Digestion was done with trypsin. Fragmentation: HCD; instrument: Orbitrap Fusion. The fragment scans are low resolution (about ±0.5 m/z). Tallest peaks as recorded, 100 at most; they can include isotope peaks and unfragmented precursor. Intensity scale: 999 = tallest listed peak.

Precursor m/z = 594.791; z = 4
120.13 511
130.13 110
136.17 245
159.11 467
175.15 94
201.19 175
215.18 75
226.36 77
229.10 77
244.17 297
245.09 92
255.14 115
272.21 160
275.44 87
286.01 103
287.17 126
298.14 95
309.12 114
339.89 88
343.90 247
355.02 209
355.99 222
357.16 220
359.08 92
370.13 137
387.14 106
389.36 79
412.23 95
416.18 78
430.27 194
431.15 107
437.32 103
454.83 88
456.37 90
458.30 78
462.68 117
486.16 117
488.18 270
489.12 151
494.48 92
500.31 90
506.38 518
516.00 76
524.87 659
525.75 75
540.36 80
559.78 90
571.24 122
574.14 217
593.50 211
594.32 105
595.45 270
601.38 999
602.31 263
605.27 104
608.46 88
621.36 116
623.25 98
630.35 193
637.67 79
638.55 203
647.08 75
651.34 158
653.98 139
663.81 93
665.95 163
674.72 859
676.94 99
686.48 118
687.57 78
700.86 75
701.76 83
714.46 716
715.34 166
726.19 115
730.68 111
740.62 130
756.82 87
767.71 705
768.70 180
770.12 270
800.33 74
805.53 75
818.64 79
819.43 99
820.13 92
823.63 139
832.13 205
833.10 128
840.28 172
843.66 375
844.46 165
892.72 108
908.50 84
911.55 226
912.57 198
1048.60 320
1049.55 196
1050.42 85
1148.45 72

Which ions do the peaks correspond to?
- 175.15: y1
- 272.21: y2
- 430.27: y4
- 911.55: y8
- 1048.60: y9
- 524.87: y9 2+
- 674.72: y12 2+
- 767.71: y13 2+
- 832.13: y14 2+
- 601.38: b5
- 714.46: b6
- 843.66: b7
- 892.72: b15 2+
- 686.48: a6
- 120.13: imm(F)
- 136.17: imm(Y)
- 159.11: imm(W)
- 602.31: b5 iso1
- 715.34: b6 iso1
- 844.46: b7 iso1
- 1049.55: y9 iso1

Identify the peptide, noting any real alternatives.
TRDDLLEWAEVHGNFYGTPR
Assignment confidence: firm